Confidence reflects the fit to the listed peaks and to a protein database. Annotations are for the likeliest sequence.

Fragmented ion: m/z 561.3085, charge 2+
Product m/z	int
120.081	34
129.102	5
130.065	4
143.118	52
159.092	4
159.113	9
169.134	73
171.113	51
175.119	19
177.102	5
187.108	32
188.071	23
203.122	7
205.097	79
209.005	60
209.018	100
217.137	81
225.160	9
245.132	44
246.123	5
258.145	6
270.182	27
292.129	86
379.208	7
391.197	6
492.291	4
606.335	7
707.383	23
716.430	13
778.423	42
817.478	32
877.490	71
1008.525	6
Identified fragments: 175.119 y_1 +R, 379.208 y_3 +FG, 492.291 y_4 +L, 606.335 y_5 +N, 707.383 y_6 +T, 778.423 y_7 +A, 877.490 y_8 +V, 1008.525 y_9 +M, 245.132 b_2 +IM, 217.137 a_2, 120.081 imm F
Sequence: IMVATNLFGR
Chance of being right: 90%
Other contenders: none found
Mods: none; Calculated monoisotopic mass: 1120.6063 Da; Explained intensity: 33%; Cleavages seen: 8 of 9; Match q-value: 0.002; Measured neutral mass: 1120.602 Da; Residues whose order the peaks leave open: F8-G9

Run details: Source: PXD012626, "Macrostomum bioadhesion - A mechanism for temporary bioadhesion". Sample from Macrostomum lignano. Sample conditions: strain: DV1; material: tail tissue; extract: deglycosylated. Digestion of the proteins employed trypsin. Peptides were fragmented with HCD and the spectra were recorded on Q Exactive.